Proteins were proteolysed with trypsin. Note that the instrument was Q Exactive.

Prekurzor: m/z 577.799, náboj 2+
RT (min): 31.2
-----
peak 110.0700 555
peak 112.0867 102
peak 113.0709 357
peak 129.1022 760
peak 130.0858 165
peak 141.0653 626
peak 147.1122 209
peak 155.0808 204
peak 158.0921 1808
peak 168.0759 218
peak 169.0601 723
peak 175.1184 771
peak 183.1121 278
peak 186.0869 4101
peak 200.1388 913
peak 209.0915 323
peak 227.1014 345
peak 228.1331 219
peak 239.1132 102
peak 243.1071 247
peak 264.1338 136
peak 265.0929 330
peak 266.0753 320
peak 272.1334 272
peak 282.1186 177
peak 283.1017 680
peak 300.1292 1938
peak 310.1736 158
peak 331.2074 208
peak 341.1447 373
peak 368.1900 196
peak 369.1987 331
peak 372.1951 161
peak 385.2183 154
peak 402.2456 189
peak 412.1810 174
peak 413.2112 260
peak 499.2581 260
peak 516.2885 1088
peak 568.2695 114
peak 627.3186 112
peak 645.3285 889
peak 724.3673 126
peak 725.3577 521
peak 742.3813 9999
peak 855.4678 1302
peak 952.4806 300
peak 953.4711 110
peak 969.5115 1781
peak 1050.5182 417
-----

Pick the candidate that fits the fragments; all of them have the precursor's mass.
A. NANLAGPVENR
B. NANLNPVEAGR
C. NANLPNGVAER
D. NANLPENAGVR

Answer: D, NANLPENAGVR. Looking at matched b and y ions, we get 7 for A, 7 for B, 8 for C and 11 for D.

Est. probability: 99%
Fragment assignments:
175.1184 y1
331.2074 y3
402.2456 y4
516.2885 y5
645.3285 y6
742.3813 y7
855.4678 y8
969.5115 y9
186.0869 b2
300.1292 b3
413.2112 b4
385.2183 y4-17
499.2581 y5-17
627.3186 y6-18
724.3673 y7-18
725.3577 y7-17
952.4806 y9-17
168.0759 b2-18
169.0601 b2-17
282.1186 b3-18
283.1017 b3-17
158.0921 a2
272.1334 a3
200.1388 internal NL-28
209.0915 internal PE-18
227.1014 internal PE
228.1331 internal NL
243.1071 internal NAG
341.1447 internal PEN
412.1810 internal PENA
568.2695 internal PENAGV
112.0867 imm. R-17